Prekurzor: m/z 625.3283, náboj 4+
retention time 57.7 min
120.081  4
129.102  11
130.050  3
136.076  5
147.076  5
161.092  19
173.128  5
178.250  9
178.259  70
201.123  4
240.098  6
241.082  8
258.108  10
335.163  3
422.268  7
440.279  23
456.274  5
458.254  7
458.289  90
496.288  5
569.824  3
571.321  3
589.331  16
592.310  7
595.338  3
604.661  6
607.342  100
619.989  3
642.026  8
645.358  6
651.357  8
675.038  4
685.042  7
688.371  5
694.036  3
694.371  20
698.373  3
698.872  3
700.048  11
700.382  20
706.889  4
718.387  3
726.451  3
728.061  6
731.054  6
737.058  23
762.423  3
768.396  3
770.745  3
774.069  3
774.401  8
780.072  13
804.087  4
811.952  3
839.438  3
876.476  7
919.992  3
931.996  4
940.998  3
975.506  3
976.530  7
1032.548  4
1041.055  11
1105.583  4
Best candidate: ADKKAVIQHFQEKVESLEQEAA, 0.99
Mods: none; Molecular formula: C109H176N30O37; Monoisotopic mass: 2497.2813 Da; Explained intensity: 21%; Bonds covered: 12 of 21; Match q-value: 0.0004; From protein: Amyloid-beta precursor protein (APP, P05067); Organism: Homo sapiens
Labelled peaks: 161.092 = y2, 726.451 = b7, 496.288 = b9^2+, 569.824 = b10^2+, 698.373 = b12^2+, 762.423 = b13^2+, 811.952 = b14^2+, 876.476 = b15^2+, 919.992 = b16^2+, 976.530 = b17^2+, 651.357 = b17^3+, 1041.055 = b18^2+, 694.371 = b18^3+, 737.058 = b19^3+, 780.072 = b20^3+, 1032.548 = b18-NH3^2+, 120.081 = immonium F, 698.872 = b12^2+ isotope

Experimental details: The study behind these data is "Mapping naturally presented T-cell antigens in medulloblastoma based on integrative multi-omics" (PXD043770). Species of origin: Homo sapiens. Immunopeptidomics atlas of medulloblastoma: HLA class I and class II peptides were immunoprecipitated from tumors of patients and sequenced by LC-MS/MS to find tumor-associated antigens, compared against a benign immunopeptidome database and integrated with transcriptomic and epigenetic data. Each tumor gives HLA class I and, for some, class II eluates, often with repeated injections. Recorded for this sample: material: brain tumor tissue; clinical group: medulloblastoma; extract: HLA class II immunoprecipitation (Tü39 and L243). Digestion: none; peptides measured without protease treatment. For these measurements the instrument was Orbitrap Fusion Lumos and fragmentation was done by HCD.